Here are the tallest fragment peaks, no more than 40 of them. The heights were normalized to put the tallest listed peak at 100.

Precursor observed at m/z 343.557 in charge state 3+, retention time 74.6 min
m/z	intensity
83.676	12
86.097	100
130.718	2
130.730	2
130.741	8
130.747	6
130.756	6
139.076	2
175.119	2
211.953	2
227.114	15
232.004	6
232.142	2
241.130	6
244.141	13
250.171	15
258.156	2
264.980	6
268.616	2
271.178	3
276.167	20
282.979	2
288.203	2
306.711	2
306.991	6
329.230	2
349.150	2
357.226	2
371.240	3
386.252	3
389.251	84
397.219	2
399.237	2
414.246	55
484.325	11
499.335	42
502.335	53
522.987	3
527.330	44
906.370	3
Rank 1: SRIGLLTRI
Reliability: very strong, 99%
Runners-up: none in contention
Modified residues: none
Calculated mass: 1027.6502 Da
Intensity explained: 79%
Cleavages seen: 6 of 8
Organism: Homo sapiens
Measured neutral mass: 1027.649 Da
Order not fixed by the main ion series: S1-R2, R8-I9
Interpreted peaks:
ion	m/z
immonium L/I	86.097
b(2)-NH3	227.114
b(2)	244.141
int. TR	258.156
y(2)-NH3	271.178
y(2)	288.203
a(3)	329.230
b(3)	357.226
y(3)-H2O	371.240
a(4)	386.252
y(3)	389.251
b(4)-NH3	397.219
b(4)	414.246
y(4)-H2O	484.325
a(5)	499.335
y(4)	502.335
b(5)	527.330

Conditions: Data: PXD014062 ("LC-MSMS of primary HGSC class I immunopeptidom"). Material from Homo sapiens was analysed. Sample conditions: material: ovarian tumor tissue; clinical group: high-grade serous ovarian carcinoma; extract: MHC class I immunoprecipitated peptides (W6/32). The analysis was done without digesting the sample with a protease. Run on Q Exactive HF.